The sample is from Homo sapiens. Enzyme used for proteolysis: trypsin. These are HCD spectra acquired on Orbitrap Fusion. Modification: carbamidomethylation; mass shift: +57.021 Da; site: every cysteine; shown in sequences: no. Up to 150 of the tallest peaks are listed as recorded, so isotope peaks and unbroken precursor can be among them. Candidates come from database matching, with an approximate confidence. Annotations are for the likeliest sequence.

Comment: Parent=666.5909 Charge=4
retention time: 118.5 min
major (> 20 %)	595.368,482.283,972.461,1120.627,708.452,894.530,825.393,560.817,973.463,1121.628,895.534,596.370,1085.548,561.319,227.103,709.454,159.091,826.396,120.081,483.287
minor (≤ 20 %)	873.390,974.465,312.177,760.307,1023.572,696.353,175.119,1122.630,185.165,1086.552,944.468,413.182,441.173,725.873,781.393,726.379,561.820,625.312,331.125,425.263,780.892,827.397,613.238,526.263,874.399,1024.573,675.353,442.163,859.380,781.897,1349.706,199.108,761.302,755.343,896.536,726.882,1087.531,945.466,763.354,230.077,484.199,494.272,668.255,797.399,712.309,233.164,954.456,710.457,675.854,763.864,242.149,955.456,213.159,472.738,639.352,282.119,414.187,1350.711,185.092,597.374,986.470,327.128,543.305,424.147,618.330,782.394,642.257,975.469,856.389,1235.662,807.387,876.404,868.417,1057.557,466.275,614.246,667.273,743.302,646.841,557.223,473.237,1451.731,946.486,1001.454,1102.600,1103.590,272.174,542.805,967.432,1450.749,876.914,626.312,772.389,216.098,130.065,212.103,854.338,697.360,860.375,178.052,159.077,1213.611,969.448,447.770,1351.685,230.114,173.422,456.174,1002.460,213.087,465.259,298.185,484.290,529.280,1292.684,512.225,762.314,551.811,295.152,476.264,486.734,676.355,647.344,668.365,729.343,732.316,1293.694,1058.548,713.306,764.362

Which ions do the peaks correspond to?
y1 175.119
y2 312.177
y3 425.263
y4 482.283
y5 595.368
y5^2 298.185
y6 708.452
y7 894.530
y7^2 447.770
y8 1023.572
y9 1120.627
y9^2 560.817
y10 1235.662
y10^2 618.330
y11 1292.684
y11^2 646.841
y12 1349.706
y12^2 675.353
y13 1450.749
y13^2 725.873
b2 213.159
b5 494.272
b6 625.312
b7 696.353
b8 825.393
b9 972.461
b9^2 486.734
b10 1085.548
b11 1213.611
y2-NH3 295.152
y4-NH3 465.259
y9-NH3 1103.590
y9-H2O^2 551.811
y14-NH3^2 781.393
b5-H2O 476.264
b8-H2O 807.387
b9-H2O 954.456
b15-H2O^2 763.354
b17-H2O^2 876.404
b18-H2O^2 969.448
a2 185.165
a5 466.275
a8 797.399
a9 944.468
internal-TG 159.077
internal-DP-CO 185.092
internal-PE-CO 199.108
internal-QT-H2O 212.103
internal-DP 213.087
internal-TGG 216.098
internal-PE 227.103
internal-GGD 230.077
internal-QT 230.114
internal-LQ 242.149
internal-GSH 282.119
internal-GGDP 327.128
internal-TGGD 331.125
internal-PEW 413.182
internal-PEWL 526.263
internal-PEWLL 639.352
Imm-F 120.081
Imm-W 159.091
internal-PEW 13C 414.187
y4 13C 483.287
y4 13C2 484.290
y9^2 13C 561.319
y9^2 13C2 561.820
y5 13C 596.370
y5 13C2 597.374
b6 13C 626.312
y11^2 13C 647.344
y12^2 13C 675.854
y12^2 13C2 676.355
b7 13C 697.360
y6 13C 709.454
y6 13C2 710.457
y13^2 13C 726.379
y13^2 13C2 726.882
y14-NH3^2 13C 781.897
y14-NH3^2 13C2 782.394
b8 13C 826.396
b8 13C2 827.397
y7 13C 895.534
y7 13C2 896.536
a9 13C 945.466
b9-H2O 13C 955.456
b9 13C 973.463
b9 13C2 974.465
b9 13C3 975.469
y8 13C 1024.573
b10 13C 1086.552
y9 13C 1121.628
y9 13C2 1122.630
y11 13C 1293.694
y12 13C 1350.711

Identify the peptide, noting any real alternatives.
1. LVGSHMAEFLQTGGDPEWLLGLHR (very high)

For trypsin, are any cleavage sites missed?
No missed sites.

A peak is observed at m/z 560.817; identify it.
Ion y9^2 is the peak at m/z 560.817: the last 9 residues (PEWLLGLHR), charge 2+.

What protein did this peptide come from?
Sestrin-2 (SESN2, P58004), residues 128 to 151.

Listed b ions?
b2, b5, b6, b7, b8, b9, b10 and b11.